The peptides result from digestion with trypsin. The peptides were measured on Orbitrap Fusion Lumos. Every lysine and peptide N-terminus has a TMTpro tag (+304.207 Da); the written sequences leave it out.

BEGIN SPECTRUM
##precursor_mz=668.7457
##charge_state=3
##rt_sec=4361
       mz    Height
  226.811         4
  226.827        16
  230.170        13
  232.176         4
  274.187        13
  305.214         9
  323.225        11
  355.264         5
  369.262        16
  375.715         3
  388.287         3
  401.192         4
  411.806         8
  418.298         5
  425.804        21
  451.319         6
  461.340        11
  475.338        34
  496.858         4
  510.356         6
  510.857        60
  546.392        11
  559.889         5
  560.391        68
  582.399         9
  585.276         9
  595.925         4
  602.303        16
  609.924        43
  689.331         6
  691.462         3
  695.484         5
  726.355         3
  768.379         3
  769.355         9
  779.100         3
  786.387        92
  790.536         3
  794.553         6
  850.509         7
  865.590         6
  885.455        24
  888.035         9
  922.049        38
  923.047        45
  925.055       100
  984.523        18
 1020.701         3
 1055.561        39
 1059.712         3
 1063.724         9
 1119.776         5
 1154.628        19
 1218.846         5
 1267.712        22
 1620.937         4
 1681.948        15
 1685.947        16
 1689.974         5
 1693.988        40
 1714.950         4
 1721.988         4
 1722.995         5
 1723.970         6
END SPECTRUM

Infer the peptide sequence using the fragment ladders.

Given a precursor m/z of 668.7457 and a charge of 3+, the neutral mass equals 2003.215 Da.

y ladder (C-terminus first), start = water + proton (19.018):
y ion 602.303: +583.285 = a stretch of undetermined residues
y ion 689.331: +87.028 = S
y ion 786.387: +97.056 = P
y ion 885.455: +99.068 = V
y ion 984.523: +99.068 = V
y ion 1055.561: +71.038 = A
y ion 1154.628: +99.067 = V
y ion 1267.712: +113.084 = L/I
Difference between MH+ and the last y ion: 736.51 = K(+304.21) with the terminal +304.21

Beginning at a proton (1.007), read the b ions from the N-terminus:
b ion 1020.701: +1019.694 = a stretch of undetermined residues
b ion 1119.776: +99.075 = V
b ion 1218.846: +99.070 = V

Combined: KLVAVVPS[583.285]. These steps give only the mass of each gap. L = Leu or Ile.

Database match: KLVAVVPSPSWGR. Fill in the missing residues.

583.285 Da is PSWGR, whose residues add up to 583.287.
Calculated mass 2003.218 Da; observed 2003.215 Da.

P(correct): 0.99
Annotation:
786.387	y7
560.391	b5++
510.857	b4++
609.924	b6++
1055.561	y10
475.338	b3++
885.455	y8
1267.712	y12
425.804	b2++
1154.628	y11
984.523	y9
602.303	y5
369.262	b1++
769.355	y7-NH3
305.214	cleaved tag
585.276	y5-NH3
689.331	y6
1119.776	b5
1218.846	b6
401.192	y3-NH3
768.379	y7-H2O
1020.701	b4